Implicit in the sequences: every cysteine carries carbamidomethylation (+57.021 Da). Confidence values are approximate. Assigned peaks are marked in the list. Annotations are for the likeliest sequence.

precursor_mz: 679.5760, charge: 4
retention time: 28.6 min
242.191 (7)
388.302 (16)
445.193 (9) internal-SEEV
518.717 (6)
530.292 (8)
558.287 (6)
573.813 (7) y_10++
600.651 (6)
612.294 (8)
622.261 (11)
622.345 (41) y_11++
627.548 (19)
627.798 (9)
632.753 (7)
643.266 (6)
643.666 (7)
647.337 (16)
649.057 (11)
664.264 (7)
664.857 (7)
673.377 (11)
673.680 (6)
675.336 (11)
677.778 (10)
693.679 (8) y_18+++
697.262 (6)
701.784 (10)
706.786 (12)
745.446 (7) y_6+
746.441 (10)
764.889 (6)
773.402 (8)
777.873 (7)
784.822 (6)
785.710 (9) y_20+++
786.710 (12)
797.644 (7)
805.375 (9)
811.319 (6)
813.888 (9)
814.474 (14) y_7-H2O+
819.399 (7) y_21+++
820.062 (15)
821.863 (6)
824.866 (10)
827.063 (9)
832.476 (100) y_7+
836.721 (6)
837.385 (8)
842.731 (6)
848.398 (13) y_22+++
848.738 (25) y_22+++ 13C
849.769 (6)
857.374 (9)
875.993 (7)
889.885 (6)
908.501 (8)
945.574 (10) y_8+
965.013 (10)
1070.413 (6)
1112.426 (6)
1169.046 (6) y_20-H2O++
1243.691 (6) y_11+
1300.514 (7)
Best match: ATSTM(ox)EFSHYAETPSNISEEVIKK (very likely)
Mods: oxidation on M5; Protein match: Elongation factor G (fusA, A0ABY0LZK5)

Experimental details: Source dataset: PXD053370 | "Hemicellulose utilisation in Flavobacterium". Taxonomy: Flavobacterium sp. F52. The sample: strain: DSM2064 (UW101); material: whole cells; medium: minimal A medium with xyloglucan. Digestion was done with trypsin. The peptides were measured on Orbitrap Fusion.